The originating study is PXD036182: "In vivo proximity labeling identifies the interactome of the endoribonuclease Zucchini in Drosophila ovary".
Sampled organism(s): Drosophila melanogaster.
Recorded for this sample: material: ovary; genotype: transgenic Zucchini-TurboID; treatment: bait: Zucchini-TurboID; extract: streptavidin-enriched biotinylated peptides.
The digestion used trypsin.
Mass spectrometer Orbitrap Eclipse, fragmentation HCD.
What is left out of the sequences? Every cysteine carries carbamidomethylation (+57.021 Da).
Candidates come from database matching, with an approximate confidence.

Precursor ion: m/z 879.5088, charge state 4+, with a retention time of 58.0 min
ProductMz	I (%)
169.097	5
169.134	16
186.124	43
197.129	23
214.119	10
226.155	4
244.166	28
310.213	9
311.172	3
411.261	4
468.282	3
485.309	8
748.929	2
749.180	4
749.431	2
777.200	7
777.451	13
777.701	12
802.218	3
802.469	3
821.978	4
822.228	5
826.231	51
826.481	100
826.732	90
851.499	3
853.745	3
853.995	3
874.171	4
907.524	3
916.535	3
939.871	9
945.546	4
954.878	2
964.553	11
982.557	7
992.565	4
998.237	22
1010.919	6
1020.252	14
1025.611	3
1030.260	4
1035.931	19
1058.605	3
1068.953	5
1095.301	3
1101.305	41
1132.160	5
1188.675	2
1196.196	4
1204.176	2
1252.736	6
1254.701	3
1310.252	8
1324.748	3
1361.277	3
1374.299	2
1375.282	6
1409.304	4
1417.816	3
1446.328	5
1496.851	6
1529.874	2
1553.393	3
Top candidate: NVPVITGSKDLQNVNITLRILYRPIPDQLPK - 99%
Elemental formula: C159H268N44O45
Mass error: +0.7 ppm
Explained intensity: 73%
From protein: Prohibitin 1 (Phb1, P24156)
Residues: 75-105
Precursor neutral mass: 3514.006 Da
Order not fixed by the main ion series: N1-V2, N13-V14, N15-R23, P24-D27, Q28-L29, P30-K31
Matched peaks:
mz,ion
186.12,a2
214.12,b2
226.16,y2-H2O
244.17,y2
310.21,internal PVI
311.17,b3
411.26,internal PVIT
468.28,y4-NH3
485.31,y4
826.23,y29 4+
826.48,y29 4+ isotope
826.73,y29 4+ 2nd isotope
907.52,y8
916.54,y23 3+
945.55,y24 3+
964.55,y25 3+
998.24,y26 3+
1025.61,y17 2+
1035.93,y27 3+
1068.95,y28 3+
1101.31,y29 3+
1132.16,y19 2+
1196.20,y20 2+
1252.74,y21 2+
1310.25,y22 2+
1374.30,y23 2+
1409.30,y24-NH3 2+
1417.82,y24 2+
1446.33,y25 2+
1496.85,y26 2+
1553.39,y27 2+